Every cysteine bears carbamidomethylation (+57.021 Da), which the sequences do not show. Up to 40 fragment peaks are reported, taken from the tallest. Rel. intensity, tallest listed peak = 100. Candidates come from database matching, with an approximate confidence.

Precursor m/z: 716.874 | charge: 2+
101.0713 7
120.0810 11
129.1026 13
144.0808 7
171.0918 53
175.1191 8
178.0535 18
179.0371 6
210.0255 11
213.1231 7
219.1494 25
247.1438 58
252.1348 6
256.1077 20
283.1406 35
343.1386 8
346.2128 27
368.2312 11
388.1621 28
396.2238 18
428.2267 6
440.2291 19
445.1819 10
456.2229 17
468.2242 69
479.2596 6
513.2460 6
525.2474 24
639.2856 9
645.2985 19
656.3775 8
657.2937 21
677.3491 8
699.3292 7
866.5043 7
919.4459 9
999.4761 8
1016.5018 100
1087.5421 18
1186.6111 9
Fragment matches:
y7 677.3491
y10 +GNA 919.4459
y11 +P 1016.5018
y12 +A 1087.5421
y13 +V 1186.6111
b2 +VF 247.1438
b3 +V 346.2128
y1-H2O 129.1026
y11-NH3 999.4761
a2 219.1494
F immonium 120.0810
Peptide: VFVAPGNAGTATEAK
Posterior probability: 90%
Modified residues: none
Formula: C63H101N17O21
Monoisotopic mass: 1431.7358 Da
Intensity explained: 38%
Neutral mass: 1431.733 Da
Order not shown by the fragments: V1-F2, G6-A8, G9-K15

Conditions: Peptides were generated by digestion with trypsin. Note that fragments of known charge are reported as if singly charged.